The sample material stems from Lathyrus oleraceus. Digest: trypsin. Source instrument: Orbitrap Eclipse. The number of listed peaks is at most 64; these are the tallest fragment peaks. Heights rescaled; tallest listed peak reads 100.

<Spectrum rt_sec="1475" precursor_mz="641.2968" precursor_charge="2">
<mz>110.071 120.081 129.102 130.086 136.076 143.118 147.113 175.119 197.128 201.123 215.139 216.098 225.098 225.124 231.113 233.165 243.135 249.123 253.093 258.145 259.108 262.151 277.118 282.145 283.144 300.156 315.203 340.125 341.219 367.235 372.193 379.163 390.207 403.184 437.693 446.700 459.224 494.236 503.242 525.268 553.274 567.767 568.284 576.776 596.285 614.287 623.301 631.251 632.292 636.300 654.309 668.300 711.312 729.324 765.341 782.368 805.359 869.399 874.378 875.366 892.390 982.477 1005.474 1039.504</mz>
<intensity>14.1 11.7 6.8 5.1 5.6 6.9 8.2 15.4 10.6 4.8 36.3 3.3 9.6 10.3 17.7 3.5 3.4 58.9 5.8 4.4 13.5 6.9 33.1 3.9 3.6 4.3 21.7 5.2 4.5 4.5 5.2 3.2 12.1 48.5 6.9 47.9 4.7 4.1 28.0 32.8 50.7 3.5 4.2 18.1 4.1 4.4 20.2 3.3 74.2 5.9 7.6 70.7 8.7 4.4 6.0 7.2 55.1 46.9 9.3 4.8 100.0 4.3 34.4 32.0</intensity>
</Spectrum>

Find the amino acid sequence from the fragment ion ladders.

For the precursor at m/z 641.2968 in charge state 2+, the neutral mass is 1280.579 Da.

y fragments, read from the C-terminus, starting with one water and one proton (19.018):
y1 175.119: +156.101 = R
y2 262.151: +87.032 = S
y4 553.274: +291.123 = perhaps Q + Y (order unknown)
y5 668.300: +115.026 = D
y6 805.359: +137.059 = H
y8 1005.474: +200.115 = perhaps L/I + S, or T + V (order unknown)
Whole peptide (MH+) minus the last y ion: 276.11 = perhaps E + F (order unknown)

In the b series, reading runs from the N-terminus and begins at a proton (1.007):
b2 277.118: +276.111 = perhaps E + F (order unknown)
b3 390.207: +113.089 = L/I
b ion 729.324: +339.117 = a gap that this step does not resolve
b ion 892.390: +163.066 = Y
Final b -> MH+ less water: 371.19 = a gap that this step does not resolve

Between the cleavages of b 390.207 and y 805.359, by the precursor mass: 87.03 = S
Between the cleavages of b 892.390 and y 262.151, by the precursor mass: 128.05 = Q

Putting the steps together: {276.111}LSHDYQSR. This is not a full sequence. Read L as L or I.

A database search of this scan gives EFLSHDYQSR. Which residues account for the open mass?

EF accounts for the 276.111 gap (calc. 276.111).
Peptide mass: 1280.579 Da (calculated).

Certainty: secure
What each peak is:
y1	175.119
y2	262.151
y4	553.274
y5	668.300
y6	805.359
y6 2+	403.184
y8	1005.474
y8 2+	503.242
y9 2+	576.776
b2	277.118
b3	390.207
b6	729.324
b7	892.390
b7 2+	446.700
y7-NH3	875.366
y8-H2O 2+	494.236
y9-H2O 2+	567.767
b2-H2O	259.108
b3-H2O	372.193
b4-H2O	459.224
b5-H2O	596.285
b6-H2O	711.312
b7-H2O	874.378
b7-H2O 2+	437.693
a2	249.123
prec-H2O 2+	632.292
int LS	201.123
int QS	216.098
int SH	225.098
int HD	253.093
int SHD	340.125
int YQS	379.163
immonium H	110.071
immonium F	120.081
immonium Y	136.076